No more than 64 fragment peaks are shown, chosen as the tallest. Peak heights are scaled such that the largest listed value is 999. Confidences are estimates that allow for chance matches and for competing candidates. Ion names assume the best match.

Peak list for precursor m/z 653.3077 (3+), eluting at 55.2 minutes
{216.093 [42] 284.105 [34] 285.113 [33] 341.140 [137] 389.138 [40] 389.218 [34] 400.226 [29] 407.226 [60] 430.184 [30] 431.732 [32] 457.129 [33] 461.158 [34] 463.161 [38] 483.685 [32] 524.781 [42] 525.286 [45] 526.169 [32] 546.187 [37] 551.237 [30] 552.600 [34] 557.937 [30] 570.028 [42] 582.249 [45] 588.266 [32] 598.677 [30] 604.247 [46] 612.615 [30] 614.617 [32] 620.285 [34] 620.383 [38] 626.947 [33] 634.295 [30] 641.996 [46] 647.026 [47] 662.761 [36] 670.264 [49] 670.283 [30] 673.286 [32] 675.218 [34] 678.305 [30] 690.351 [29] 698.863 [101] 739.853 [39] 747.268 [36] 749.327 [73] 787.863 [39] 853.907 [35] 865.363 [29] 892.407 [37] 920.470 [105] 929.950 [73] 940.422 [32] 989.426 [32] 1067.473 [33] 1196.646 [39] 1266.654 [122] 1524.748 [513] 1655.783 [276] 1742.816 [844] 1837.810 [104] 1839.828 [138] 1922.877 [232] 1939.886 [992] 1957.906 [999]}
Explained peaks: 407.226: y3 +YPK, 920.470: y8, 524.781: y9 2+ +K, 1266.654: y11 +AF, 1524.748: y13 +EE, 1655.783: y14 +M, 552.600: y14 3+, 1742.816: y15 +S, 216.093: b2 +TN, 670.283: b12 2+, 389.218: y3-H2O, 1839.828: y16-NH3, 285.113: b3-H2O, 546.187: b5-NH3, 675.218: b6-NH3, 604.247: b11-NH3 2+, 1957.906: precursor, 525.286: y9 2+ 13C
Top candidate: TNSMEEAFKDADIVYPK, probability 99%
Modified residues: none; Molecular formula: C86H132N20O30S; Theoretical neutral mass: 1956.9139 Da; Intensity explained: 53%; Bond coverage: 8 of 16; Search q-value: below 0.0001; Measured neutral mass: 1956.901 Da; Stretches of unproven order: T1-N2, A7-F8, D10-D12, I13-V14, Y15-K17

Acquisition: For digestion, trypsin was used.